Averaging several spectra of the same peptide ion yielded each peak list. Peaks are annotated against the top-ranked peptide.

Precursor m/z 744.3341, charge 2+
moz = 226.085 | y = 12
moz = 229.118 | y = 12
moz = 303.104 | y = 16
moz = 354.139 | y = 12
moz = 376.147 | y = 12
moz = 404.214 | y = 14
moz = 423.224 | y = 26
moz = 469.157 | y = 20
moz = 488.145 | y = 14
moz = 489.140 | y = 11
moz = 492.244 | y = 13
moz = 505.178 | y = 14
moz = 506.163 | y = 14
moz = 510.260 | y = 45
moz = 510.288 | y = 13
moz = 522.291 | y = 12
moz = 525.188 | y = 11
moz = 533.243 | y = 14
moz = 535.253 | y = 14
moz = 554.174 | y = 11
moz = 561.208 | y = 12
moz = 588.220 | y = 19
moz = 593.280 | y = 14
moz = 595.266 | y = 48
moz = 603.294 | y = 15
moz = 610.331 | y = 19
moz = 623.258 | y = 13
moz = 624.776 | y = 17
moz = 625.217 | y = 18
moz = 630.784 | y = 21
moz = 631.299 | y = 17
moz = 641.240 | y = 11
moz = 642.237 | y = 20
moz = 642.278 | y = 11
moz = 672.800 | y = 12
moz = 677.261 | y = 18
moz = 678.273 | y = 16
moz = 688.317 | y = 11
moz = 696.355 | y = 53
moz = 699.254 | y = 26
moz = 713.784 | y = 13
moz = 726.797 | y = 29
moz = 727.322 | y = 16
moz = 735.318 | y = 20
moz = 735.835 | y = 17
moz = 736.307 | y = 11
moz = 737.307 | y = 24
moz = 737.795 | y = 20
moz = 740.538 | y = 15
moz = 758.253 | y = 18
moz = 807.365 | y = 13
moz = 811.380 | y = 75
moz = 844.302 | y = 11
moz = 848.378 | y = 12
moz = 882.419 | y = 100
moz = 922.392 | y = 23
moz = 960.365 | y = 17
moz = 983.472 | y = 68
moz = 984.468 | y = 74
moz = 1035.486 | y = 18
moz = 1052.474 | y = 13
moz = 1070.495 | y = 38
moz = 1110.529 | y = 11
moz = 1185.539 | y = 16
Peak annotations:
423.224  y3 +TFR
510.260  y4 +S
696.355  y6 +SV
811.380  y7 +D
882.419  y8 +A
983.472  y9 +T
492.244  y9++
1070.495  y10 +S
505.178  b5
677.261  b7 +TA
1052.474  y10-H2O
588.220  b6-H2O
960.365  b10-H2O
735.318  prec-H2O++
984.468  y9 M+1
Interpretation: STDNSTADSVSTFR
Estimated probability: 0.99
Modifications: none | Chemical formula: C59H94N18O27 | Calculated mass: 1486.6536 Da | Intensity explained: 43% | Stretches of unproven order: S1-N4, S9-V10, T12-R14

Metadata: Source species: Zea mays. Precursor fragmentation: CID.